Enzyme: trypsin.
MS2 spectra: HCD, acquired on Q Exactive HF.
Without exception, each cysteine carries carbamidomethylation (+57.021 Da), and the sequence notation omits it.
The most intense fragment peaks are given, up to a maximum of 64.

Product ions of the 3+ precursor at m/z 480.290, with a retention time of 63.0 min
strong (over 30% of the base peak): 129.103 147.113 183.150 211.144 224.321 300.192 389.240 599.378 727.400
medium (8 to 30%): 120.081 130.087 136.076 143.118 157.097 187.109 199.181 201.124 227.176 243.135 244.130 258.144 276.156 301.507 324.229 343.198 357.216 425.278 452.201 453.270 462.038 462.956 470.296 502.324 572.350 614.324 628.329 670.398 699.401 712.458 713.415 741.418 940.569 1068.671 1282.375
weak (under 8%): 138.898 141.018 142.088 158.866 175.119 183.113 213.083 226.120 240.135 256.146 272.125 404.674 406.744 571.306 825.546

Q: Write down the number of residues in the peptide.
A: Peptide length = 13 residues.

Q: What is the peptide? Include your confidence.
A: VGN[+0.9840]VKDLLPLLEK - 0.99

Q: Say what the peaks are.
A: y1 at 147.11, y2 at 276.16, y3 at 389.24, y4 at 502.32, y5 at 599.38, y5++ at 300.19, y6 at 712.46, y7 at 825.55, y8 at 940.57, y9 at 1068.67, y12++ at 670.40, b2 at 157.10, b3 at 272.13, b7 at 727.40, y1-NH3 at 130.09, y2-H2O at 258.14, a2 at 129.10, a3 at 244.13, a7 at 699.40, int LP-CO at 183.15, int LL-CO at 199.18, int LP at 211.14, int LL at 227.18, int LE at 243.14, int LLP at 324.23, int N[+0.9840]VK at 343.20, int KDL at 357.22, int PLLE at 453.27, int KDLL at 470.30

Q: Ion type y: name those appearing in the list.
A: y1, y2, y3, y4, y5, y6, y7, y8, y9 and y12.

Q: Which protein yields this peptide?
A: Chaperonin GroEL (groL, A0ABY6I7C9), residues 225 to 237.

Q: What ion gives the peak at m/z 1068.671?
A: The peak at m/z 1068.671 is the ion y9, which here means the last 9 residues (KDLLPLLEK), charge 1+.

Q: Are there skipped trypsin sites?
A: 1 missed, following K5.